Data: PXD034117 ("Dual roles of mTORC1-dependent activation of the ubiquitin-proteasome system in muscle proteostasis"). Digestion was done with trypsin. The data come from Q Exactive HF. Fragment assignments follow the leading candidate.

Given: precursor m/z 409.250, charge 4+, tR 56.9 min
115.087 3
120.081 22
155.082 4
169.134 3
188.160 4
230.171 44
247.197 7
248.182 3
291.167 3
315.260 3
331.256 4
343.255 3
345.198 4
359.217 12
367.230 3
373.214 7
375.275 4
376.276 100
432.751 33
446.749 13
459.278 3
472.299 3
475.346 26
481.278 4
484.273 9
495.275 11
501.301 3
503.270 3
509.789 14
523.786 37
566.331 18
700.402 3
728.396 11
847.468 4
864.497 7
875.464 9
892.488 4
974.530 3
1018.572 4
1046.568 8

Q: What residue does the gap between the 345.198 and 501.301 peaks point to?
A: The gap comes to 156.103. The residue that fits is arginine (R), residue mass 156.101.

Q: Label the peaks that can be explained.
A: 376.276 -> y1 +K(+229.16), 475.346 -> y2 +V, 345.198 -> b1 +(+229.16)-D, 501.301 -> b2 +R, 373.214 -> b4++ +PF, 892.488 -> b5 +F, 446.749 -> b5++, 495.275 -> b6++ +P, 1046.568 -> b7 +G, 523.786 -> b7++, 484.273 -> b2-NH3, 291.167 -> b3-NH3++, 728.396 -> b4-NH3, 875.464 -> b5-NH3, 864.497 -> a5, 1018.572 -> a7, 155.082 -> int(PG), 120.081 -> F immonium, 230.171 -> whole tag

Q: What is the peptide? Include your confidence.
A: (+229.16)-DRPFFPGLVK(+229.16) [0.90]

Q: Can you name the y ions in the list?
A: y1 and y2.

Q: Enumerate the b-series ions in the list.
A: b1, b2, b4, b5, b6 and b7.

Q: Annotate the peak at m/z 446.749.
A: Peak at m/z 446.749, assigned b5++: the first 5 residues (DRPFF), charge 2+.